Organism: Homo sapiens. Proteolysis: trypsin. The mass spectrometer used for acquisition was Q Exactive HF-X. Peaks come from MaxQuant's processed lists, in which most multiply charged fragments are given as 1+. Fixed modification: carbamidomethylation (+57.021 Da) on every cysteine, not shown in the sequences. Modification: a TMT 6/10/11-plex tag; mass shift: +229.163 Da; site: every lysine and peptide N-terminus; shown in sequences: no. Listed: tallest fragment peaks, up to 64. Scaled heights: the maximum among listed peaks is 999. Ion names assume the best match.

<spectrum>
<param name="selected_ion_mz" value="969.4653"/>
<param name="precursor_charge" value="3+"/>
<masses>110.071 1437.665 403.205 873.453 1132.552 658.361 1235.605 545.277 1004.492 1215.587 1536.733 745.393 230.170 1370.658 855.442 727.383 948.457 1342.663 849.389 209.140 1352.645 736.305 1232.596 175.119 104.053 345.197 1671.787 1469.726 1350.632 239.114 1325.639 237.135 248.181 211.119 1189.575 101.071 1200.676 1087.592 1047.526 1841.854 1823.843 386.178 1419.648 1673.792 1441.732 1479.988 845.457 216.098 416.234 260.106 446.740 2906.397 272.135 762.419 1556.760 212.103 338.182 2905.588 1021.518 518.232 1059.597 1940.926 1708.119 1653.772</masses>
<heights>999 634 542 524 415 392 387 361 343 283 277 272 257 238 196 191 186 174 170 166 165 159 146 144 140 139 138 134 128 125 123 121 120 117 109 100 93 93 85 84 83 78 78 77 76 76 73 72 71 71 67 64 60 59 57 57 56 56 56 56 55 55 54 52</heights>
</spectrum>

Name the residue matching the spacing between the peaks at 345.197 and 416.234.
A gap of 71.037 fits alanine (A), residue mass 71.037.

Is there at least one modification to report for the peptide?
None to report.

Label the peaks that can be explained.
{"101.071": "immonium Q", "104.053": "immonium M", "110.071": "immonium H", "175.119": "y1", "209.140": "internal HV-CO", "211.119": "internal TH-CO", "216.098": "internal SQ", "230.170": "whole tag", "237.135": "internal HV", "239.114": "internal TH", "260.106": "internal QM", "272.135": "y2-NH3", "338.182": "internal THV", "345.197": "b1", "386.178": "y3-NH3", "403.205": "y3", "416.234": "b2", "518.232": "y4", "545.277": "b3", "658.361": "b4", "727.383": "b5-H2O", "736.305": "y6", "745.393": "b5", "845.457": "a6", "849.389": "y7", "855.442": "b6-H2O", "873.453": "b6", "948.457": "y8", "1004.492": "b7", "1047.526": "y9", "1132.552": "b8", "1215.587": "b9-H2O", "1235.605": "y11", "1342.663": "a10", "1350.632": "y12", "1352.645": "b10-H2O", "1370.658": "b10", "1419.648": "y13-H2O", "1437.665": "y13", "1441.732": "a11", "1469.726": "b11", "1536.733": "y14", "1556.760": "b12", "1653.772": "b13-H2O", "1671.787": "b13", "1673.792": "y15", "1841.854": "b15-H2O", "1940.926": "b16-H2O", "2906.397": "parent"}

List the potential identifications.
DAELSQMQTHVSDTSVVLSMDNNR (prob. 99%)

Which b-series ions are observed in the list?
b1, b2, b3, b4, b5, b6, b7, b8, b10, b11, b12 and b13.

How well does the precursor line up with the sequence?
The calculated m/z equals 969.4656; accordingly, the error equals -0.3 ppm.

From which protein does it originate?
Keratin, type II cytoskeletal 5 (KRT5, P13647), residues 308 to 331; number of other genes with the same peptide: 1.